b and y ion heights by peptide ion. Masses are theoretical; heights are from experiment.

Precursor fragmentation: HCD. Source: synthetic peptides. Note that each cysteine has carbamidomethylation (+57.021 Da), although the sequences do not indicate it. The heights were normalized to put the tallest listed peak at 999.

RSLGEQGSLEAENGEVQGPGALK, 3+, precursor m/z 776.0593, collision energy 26
[
- 147.113;272 <y1>
- 260.197;363 <y2>
- 464.746;272 <b9^2>
- 485.308;454 <y5>
- 529.267;454 <b10^2>
- 542.330;999 <y6>
- 564.786;636 <b11^2>
- 670.388;818 <y7>
- 714.839;454 <b14^2>
- 769.457;726 <y8>
- 779.361;272 <b15^2>
- 815.401;545 <b8>
- 898.499;182 <y9>
- 921.435;182 <b18^2>
- 928.485;454 <b9>
- 955.521;636 <y10>
- 1033.990;182 <b21^2>
- 1057.527;818 <b10>
- 1069.564;636 <y11>
- 1128.564;272 <b11>
- 1198.606;363 <y12>
- 1257.607;454 <b12>
- 1269.643;272 <y13>
]

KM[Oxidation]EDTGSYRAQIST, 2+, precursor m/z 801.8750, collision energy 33
[
- 120.066;74 <y1>
- 207.098;223 <y2>
- 276.138;298 <b2>
- 320.182;43 <y3>
- 405.180;85 <b3>
- 448.240;32 <y4>
- 520.207;191 <b4>
- 542.740;21 <b9^2>
- 621.255;43 <b5>
- 642.288;510 <b11^2>
- 675.378;149 <y6>
- 678.276;43 <b6>
- 698.830;298 <b12^2>
- 742.346;202 <b13^2>
- 838.442;181 <y7>
- 925.474;191 <y8>
- 982.495;755 <y9>
- 1083.543;999 <y10>
- 1155.510;53 <b10>
- 1198.570;457 <y11>
- 1283.568;53 <b11>
- 1327.612;733 <y12>
- 1474.648;64 <y13>
]

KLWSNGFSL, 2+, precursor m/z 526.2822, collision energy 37
[
- 132.102;969 <y1>
- 219.134;999 <y2>
- 242.186;120 <b2>
- 343.685;20 <b6^2>
- 428.266;200 <b3>
- 515.298;100 <b4>
- 629.341;50 <b5>
- 686.362;320 <b6>
- 833.430;130 <b7>
- 920.462;50 <b8>
]

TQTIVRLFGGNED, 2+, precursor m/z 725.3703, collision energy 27
[
- 230.114;999 <b2>
- 263.087;120 <y2>
- 331.161;380 <b3>
- 377.130;60 <y3>
- 444.245;70 <b4>
- 491.173;230 <y5>
- 594.330;130 <b11^2>
- 638.242;90 <y6>
- 658.852;170 <b12^2>
- 699.415;140 <b6>
- 812.499;270 <b7>
- 907.427;270 <y8>
- 959.567;619 <b8>
- 1006.495;519 <y9>
- 1016.589;140 <b9>
- 1073.610;120 <b10>
- 1119.579;240 <y10>
- 1187.653;140 <b11>
- 1220.627;899 <y11>
]

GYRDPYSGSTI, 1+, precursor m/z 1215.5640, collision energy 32
[
- 221.092;30 <b2>
- 377.193;170 <b3>
- 464.235;40 <y5>
- 492.220;999 <b4>
- 724.351;210 <y7>
- 752.336;40 <b6>
- 839.368;60 <b7>
- 896.390;40 <b8>
- 983.422;30 <b9>
- 995.479;40 <y9>
- 1084.469;80 <b10>
]